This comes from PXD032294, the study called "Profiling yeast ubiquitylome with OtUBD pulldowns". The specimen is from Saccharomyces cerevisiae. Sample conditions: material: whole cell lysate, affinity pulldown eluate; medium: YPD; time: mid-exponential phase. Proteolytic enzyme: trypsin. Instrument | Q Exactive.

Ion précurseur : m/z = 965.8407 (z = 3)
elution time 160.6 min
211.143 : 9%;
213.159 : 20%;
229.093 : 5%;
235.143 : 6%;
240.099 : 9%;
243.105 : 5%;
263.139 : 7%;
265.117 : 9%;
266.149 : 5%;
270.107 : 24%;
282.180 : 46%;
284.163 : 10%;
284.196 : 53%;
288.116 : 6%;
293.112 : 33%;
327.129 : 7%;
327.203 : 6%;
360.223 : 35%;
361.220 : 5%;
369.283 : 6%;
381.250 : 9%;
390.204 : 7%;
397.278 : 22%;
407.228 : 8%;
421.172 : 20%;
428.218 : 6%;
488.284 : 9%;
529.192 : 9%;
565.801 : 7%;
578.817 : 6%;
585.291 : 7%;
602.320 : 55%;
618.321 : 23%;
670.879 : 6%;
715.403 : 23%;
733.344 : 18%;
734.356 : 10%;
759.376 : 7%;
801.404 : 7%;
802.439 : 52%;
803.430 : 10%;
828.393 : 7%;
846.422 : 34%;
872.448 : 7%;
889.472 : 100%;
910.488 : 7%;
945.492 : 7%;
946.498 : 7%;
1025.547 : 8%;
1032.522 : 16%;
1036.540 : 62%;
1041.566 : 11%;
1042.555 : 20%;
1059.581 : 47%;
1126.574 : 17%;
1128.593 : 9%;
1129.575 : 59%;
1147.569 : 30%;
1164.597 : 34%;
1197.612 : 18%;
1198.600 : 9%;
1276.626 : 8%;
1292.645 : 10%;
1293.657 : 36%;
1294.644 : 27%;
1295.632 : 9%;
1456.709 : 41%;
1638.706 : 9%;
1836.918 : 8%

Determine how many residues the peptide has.
Its length is 27 residues.

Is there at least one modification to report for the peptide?
None to report.

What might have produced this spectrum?
IVALVNNYTAPIAVYEQFSSLNQGGVK
Confidence in the match: probable, 90%

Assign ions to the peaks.
211.14 PI internal; 213.16 b2; 229.09 NN internal; 235.14 VY-CO internal; 263.14 VY internal; 265.12 YT internal; 282.18 API internal; 284.20 b3; 293.11 YE internal; 327.20 LVN internal; 360.22 y4; 369.28 a4; 381.25 PIAV internal; 397.28 b4; 421.17 YEQ internal; 488.28 y5; 585.29 y6-NH3; 602.32 y6; 715.40 y7; 802.44 y8; 872.45 y9-NH3; 889.47 y9; 945.49 y18-H2O²⁺; 1036.54 y10; 1041.57 b10-H2O; 1042.56 b10-NH3; 1059.58 b10; 1147.57 y11-NH3; 1164.60 y11; 1276.63 y12-NH3; 1456.71 y13